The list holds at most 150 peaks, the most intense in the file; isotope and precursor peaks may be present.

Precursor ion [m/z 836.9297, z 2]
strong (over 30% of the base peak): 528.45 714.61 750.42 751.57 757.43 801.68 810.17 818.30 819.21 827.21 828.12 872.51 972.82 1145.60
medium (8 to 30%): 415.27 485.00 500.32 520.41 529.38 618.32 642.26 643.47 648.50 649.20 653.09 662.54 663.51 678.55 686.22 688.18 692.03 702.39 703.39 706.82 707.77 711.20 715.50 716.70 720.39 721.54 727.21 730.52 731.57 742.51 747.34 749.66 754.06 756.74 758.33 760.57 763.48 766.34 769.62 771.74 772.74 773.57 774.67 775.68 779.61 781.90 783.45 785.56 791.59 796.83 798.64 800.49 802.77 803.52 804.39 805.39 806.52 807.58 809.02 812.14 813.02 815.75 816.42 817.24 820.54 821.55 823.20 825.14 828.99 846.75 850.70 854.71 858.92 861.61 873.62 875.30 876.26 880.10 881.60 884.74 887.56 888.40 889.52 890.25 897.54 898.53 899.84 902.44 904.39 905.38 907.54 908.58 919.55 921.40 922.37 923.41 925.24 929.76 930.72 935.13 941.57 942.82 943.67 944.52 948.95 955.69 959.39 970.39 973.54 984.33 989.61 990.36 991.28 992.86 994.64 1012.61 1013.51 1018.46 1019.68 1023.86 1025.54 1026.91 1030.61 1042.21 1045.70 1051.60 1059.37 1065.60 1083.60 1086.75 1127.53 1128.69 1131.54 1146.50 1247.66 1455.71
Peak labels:
528.45 y5
714.61 y6 +W
785.56 y7 +A
872.51 y8 +S
943.67 y9 +A
1030.61 y10 +S
643.47 b6
730.52 b7 +S
801.68 b8 +A
1145.60 b11 +SAW
1455.71 b14 +PNV
941.57 b10-H2O
529.38 y5 13C
715.50 y6 13C
731.57 b7 13C
802.77 b8 13C
1146.50 b11 13C
Call: LIDAETSASAWPNVAK
Probability: 99%
Alternatives: none
Modifications: none; Elemental formula: C74H117N19O25; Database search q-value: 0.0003; Protein: Triokinase/FMN cyclase (TKFC, A0A9L0T180); Residues: 326-341; Precursor neutral mass: 1671.845 Da

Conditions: Sample from Equus caballus. Proteins were cut into peptides with trypsin. Measurements were performed with Orbitrap Fusion as the instrument. MS2 resolution: low (0.5 m/z tolerance).